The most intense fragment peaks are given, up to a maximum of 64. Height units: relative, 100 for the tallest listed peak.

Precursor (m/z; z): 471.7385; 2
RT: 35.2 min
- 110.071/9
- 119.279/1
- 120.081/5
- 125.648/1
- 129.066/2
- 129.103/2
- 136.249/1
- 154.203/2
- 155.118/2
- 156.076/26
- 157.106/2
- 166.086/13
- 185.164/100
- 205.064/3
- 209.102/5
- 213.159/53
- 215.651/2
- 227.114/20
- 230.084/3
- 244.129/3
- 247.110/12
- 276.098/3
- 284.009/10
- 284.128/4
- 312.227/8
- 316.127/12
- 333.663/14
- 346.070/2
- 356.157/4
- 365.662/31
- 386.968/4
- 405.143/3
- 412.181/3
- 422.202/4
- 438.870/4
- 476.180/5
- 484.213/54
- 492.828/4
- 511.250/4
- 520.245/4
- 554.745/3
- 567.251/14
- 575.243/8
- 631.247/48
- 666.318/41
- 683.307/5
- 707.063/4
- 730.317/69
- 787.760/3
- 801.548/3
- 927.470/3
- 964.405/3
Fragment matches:
156.076,y1 +H
227.114,y2 +A
356.157,y3 +E
484.213,y5 +GA
631.247,y6 +M[Oxidation]
316.127,y6++
730.317,y7 +V
365.662,y7++
422.202,y8++ +I
213.159,b2 +VI
312.227,b3 +V
209.102,y2-H2O
567.251,y6-CH4SO
284.128,y6-CH4SO++
666.318,y7-CH4SO
333.663,y7-CH4SO++
185.164,a2
129.066,int GA
205.064,int M[Oxidation]G
247.110,int VM[Oxidation]
405.143,int M[Oxidation]GAE
110.071,Imm-H
Sequence: VIVM[Oxidation]GAEAH
Match probability: 0.99
Next best: n/a
Calculated monoisotopic mass: 941.4641 Da
Precursor mass error: -1.7 ppm
Matched intensity: 83%
Protein match: MOB kinase activator 3B (MOB3B, Q86TA1)
Location: 173-181
Protein's organism: Homo sapiens
Measured neutral mass: 941.462 Da

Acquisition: The sample is from Homo sapiens. Fragmentation technique: HCD.